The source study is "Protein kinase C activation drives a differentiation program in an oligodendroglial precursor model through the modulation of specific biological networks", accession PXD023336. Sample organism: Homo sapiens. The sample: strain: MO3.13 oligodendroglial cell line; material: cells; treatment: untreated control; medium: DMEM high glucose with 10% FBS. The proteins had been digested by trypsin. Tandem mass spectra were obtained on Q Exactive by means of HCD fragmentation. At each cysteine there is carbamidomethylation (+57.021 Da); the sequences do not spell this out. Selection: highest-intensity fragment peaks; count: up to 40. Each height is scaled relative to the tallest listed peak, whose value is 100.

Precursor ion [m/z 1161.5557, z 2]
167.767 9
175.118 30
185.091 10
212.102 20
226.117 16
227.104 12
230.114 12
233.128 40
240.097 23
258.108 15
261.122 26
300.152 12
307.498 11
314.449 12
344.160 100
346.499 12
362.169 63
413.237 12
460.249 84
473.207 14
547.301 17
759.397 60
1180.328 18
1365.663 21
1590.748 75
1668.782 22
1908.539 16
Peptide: QEPYTLPQGFTWDALDLGDR
Chance of being right: 90%
Close rivals: n/a
PTMs: none
Formula: C105H152N26O34
Calculated mass: 2321.0964 Da
Mass error: +0.2 ppm
Share of listed intensity explained: 76%
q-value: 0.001
From protein: Glycylpeptide N-tetradecanoyltransferase 1 (NMT1, P30419)
Position in protein: 147-166
Peak annotations:
int(PYT-H2O)	344.160
y4	460.249
y14	1590.748
int(PYT)	362.169
y7	759.397
int(PY-CO)	233.128
y1	175.118
int(PY)	261.122
b2-H2O	240.097
int(PQ)	226.117
b2	258.108
int(ALDL)	413.237
int(EP)	227.104
a2	230.114
int(DAL)	300.152